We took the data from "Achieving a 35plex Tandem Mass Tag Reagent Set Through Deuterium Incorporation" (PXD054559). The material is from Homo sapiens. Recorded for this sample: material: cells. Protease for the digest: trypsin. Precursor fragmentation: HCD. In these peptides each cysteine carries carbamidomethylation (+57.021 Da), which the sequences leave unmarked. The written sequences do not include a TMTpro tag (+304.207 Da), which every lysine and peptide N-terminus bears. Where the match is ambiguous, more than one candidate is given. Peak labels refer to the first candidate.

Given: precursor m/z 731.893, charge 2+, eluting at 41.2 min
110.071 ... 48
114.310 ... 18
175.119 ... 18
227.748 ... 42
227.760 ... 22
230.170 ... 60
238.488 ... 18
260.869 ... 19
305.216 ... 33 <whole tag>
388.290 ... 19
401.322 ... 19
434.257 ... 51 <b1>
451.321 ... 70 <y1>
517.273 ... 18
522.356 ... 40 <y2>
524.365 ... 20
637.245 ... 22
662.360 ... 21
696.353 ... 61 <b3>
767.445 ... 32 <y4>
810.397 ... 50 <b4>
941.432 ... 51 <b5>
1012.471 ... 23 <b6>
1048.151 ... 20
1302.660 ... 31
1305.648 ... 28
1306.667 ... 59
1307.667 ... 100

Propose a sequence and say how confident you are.
1) EFDNMAK (98%)

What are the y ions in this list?
y1, y2 and y4.

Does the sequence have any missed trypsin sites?
No missed sites.

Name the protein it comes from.
Transcription elongation factor A protein-like 4 (TCEAL4, Q96EI5), residues 158 to 164.

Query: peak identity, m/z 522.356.
At m/z 522.356: y2, corresponding to the last 2 residues (AK), charge 1+.